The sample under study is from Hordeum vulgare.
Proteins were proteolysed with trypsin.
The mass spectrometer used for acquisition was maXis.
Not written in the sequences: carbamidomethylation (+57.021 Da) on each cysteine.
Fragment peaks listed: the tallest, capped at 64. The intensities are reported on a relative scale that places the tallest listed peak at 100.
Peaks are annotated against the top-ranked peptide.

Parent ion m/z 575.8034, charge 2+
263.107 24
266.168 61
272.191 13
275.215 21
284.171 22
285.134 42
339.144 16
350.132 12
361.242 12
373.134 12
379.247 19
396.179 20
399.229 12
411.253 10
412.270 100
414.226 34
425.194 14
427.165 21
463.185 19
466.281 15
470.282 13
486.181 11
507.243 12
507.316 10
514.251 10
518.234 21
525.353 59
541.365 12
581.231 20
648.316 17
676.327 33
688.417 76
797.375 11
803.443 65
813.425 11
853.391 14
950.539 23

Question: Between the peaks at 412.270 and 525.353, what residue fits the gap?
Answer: The residue mass of leucine or isoleucine (L/I) is 113.084, which matches the gap of 113.083.

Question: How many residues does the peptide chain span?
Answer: 9 residues in total.

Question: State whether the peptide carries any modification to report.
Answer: No, there is none to report.

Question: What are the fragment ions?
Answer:
412.270	y3 +HKK
525.353	y4 +L
688.417	y5 +Y
803.443	y6 +D
463.185	b4
379.247	internal LHK

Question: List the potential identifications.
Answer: AEFDYLHKK
Reliability: 0.99